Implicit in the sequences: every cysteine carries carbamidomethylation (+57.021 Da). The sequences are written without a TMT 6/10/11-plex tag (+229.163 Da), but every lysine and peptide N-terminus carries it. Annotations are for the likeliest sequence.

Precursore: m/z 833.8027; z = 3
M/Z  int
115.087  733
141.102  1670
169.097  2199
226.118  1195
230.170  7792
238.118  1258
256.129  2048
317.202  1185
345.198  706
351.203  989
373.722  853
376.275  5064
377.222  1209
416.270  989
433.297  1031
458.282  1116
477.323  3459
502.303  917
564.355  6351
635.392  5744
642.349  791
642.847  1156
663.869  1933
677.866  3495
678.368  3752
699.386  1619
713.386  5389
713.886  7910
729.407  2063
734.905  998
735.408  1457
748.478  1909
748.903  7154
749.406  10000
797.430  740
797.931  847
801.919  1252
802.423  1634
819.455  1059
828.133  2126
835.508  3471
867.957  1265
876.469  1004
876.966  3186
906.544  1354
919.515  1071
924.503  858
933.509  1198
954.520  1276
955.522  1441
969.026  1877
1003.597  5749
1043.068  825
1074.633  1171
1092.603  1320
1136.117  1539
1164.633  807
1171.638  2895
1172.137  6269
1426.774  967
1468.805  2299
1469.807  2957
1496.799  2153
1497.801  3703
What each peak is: y1 at 376.275 | y2 at 477.323 | y3 at 564.355 | y4 at 635.392 | y5 at 748.478 | y6 at 835.508 | y7 at 906.544 | y8 at 1003.597 | y8++ at 502.303 | y9 at 1074.633 | b1 at 317.202 | b2 at 416.270 | b5++ at 373.722 | b11++ at 642.349 | b12++ at 677.866 | b13++ at 713.386 | b14 at 1496.799 | b14++ at 748.903 | b15++ at 797.430 | b17++ at 876.469 | b5-NH3 at 729.407 | b7-NH3 at 954.520 | b17-NH3++ at 867.957 | a14 at 1468.805 | parent-NH3+++ at 828.133 | internal PA-CO at 141.102 | internal PA at 169.097 | internal PQ at 226.118 | internal PAS-H2O at 238.118 | internal PAS at 256.129 | whole tag at 230.170 | b11++ 13C at 642.847 | b12++ 13C at 678.368 | b13++ 13C at 713.886 | b14++ 13C at 749.406 | b15++ 13C at 797.931 | b7-NH3 13C at 955.522 | a14 13C at 1469.807 | b14 13C at 1497.801
Top hit: SVSSRPQPAGSAAAPASLASTK (prob. 99%)
Mods: only the fixed ones; Chemical formula: C101[13C]8H185N29[15N]2O35; Calculated mass: 2498.3858 Da; Error: +0.2 ppm; Bonds covered: 14 of 21; Residues the ladder does not order: S3-R5, P6-S11

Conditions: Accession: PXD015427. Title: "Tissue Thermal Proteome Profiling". Species sampled: Rattus norvegicus. The protease here was trypsin. Fragment spectra were generated by HCD and measured on Q Exactive.